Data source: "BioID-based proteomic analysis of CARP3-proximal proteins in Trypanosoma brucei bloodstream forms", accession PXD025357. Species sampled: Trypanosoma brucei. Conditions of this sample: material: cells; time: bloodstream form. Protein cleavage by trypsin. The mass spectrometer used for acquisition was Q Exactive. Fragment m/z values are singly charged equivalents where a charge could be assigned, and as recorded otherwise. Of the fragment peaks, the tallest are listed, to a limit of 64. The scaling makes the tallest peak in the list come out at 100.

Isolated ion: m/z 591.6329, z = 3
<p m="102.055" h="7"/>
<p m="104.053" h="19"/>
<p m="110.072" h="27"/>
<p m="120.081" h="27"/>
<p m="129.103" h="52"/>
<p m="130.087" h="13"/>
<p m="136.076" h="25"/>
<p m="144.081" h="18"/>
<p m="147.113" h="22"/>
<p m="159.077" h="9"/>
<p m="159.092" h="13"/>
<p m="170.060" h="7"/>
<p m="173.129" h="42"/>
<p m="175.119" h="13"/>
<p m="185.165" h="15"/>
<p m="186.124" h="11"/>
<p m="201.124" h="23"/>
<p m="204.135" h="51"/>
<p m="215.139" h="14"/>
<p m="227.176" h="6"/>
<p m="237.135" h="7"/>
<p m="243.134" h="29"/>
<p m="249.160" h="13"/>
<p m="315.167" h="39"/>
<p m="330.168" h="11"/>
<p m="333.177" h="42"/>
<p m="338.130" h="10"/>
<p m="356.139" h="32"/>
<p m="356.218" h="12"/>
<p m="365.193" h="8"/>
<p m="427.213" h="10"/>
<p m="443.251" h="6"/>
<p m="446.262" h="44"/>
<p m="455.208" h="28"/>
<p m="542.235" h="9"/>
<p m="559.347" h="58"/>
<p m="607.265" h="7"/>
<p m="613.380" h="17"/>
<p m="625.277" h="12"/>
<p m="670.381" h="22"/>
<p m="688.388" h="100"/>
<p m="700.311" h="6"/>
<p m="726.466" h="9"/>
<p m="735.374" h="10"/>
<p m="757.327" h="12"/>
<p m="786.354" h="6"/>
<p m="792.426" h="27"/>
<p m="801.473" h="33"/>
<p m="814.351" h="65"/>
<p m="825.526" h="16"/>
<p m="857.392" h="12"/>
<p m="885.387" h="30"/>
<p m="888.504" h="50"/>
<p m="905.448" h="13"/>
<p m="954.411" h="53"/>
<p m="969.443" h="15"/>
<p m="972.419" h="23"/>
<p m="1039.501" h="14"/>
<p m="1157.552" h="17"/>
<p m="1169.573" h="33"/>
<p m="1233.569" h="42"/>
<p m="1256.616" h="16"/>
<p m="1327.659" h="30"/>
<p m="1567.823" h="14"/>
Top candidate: MSHVSTGGGASLELLEGK, 0.99
Chemical formula: C74H125N21O27S
Calculated monoisotopic mass: 1771.8774 Da
Precursor error: -0.3 ppm
Share of listed intensity explained: 72%
Bond coverage: 14 of 17
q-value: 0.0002
Neutral mass: 1771.877 Da
Fragment matches: 102.055 [imm(E)] | 104.053 [imm(M)] | 110.072 [imm(H)] | 129.103 [y1-H2O] | 130.087 [y1-NH3] | 147.113 [y1] | 159.077 [TG internal] | 173.129 [SL-CO internal] | 186.124 [y2-H2O] | 201.124 [SL internal] | 204.135 [y2] | 215.139 [LE-CO internal] | 227.176 [LL internal] | 237.135 [HV internal] | 243.134 [LE internal] | 315.167 [y3-H2O] | 330.168 [SLE internal] | 333.177 [y3] | 338.130 [b3-H2O] | 356.139 [b3] | 356.218 [LEL internal] | 427.213 [a4] | 443.251 [SLEL internal] | 446.262 [y4] | 455.208 [b4] | 542.235 [b5] | 559.347 [y5] | 625.277 [b6-H2O] | 670.381 [y6-H2O] | 688.388 [y6] | 700.311 [b7] | 757.327 [b8] | 786.354 [a9] | 801.473 [y7] | 814.351 [b9] | 857.392 [a10] | 885.387 [b10] | 888.504 [y8] | 954.411 [b11-H2O] | 972.419 [b11]